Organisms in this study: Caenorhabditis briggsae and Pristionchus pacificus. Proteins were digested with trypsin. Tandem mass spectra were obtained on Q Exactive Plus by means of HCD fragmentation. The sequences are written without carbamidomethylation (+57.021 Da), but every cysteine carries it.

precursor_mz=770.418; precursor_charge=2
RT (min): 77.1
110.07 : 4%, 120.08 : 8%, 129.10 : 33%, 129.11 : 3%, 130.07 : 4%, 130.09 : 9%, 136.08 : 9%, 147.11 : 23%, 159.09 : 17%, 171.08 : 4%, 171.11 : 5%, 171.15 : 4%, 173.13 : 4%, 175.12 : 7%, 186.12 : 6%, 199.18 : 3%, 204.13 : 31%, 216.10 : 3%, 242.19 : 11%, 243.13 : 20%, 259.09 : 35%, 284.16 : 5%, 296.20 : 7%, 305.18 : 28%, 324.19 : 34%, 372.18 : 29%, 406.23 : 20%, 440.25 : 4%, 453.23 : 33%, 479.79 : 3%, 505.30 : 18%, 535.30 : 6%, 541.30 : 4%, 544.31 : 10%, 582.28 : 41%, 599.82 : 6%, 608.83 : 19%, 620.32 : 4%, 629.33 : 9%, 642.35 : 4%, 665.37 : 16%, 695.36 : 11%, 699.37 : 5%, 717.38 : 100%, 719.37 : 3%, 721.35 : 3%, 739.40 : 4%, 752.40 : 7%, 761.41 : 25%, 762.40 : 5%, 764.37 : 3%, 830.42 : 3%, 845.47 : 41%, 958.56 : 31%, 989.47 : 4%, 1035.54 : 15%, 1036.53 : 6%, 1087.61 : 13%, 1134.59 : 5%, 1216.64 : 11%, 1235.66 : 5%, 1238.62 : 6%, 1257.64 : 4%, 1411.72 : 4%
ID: (pyro)-QVIEELKPDVTTGK, secure, 99%
Modified residues: cyclisation to pyroglutamate on the N-terminus | Elemental formula: C68H114N16O24 | Calculated mass: 1538.8192 Da | Matched intensity: 82% | Backbone bonds with an ion: 12 of 13 | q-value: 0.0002 | Protein: Small ribosomal subunit protein RACK1 (WBGene00096829, A0A8R1Y7N3) | Observed mass: 1538.821 Da | Order not fixed by the main ion series: Q1-V2
Explained peaks: {"147.11": "y1", "204.13": "y2", "305.18": "y3", "406.23": "y4", "505.30": "y5", "620.32": "y6", "717.38": "y7", "845.47": "y8", "958.56": "y9", "479.79": "y9 2+", "1087.61": "y10", "544.31": "y10 2+", "1216.64": "y11", "608.83": "y11 2+", "665.37": "y12 2+", "324.19": "b3", "453.23": "b4", "582.28": "b5", "695.36": "b6", "1035.54": "b9", "1235.66": "b11", "129.10": "y1-H2O", "130.09": "y1-NH3", "186.12": "y2-H2O", "699.37": "y7-H2O", "535.30": "y10-H2O 2+", "599.82": "y11-H2O 2+", "296.20": "a3", "761.41": "precursor-H2O 2+", "242.19": "int(LK)", "243.13": "int(IE)", "259.09": "int(EE)", "372.18": "int(IEE)", "440.25": "int(KPDV)"}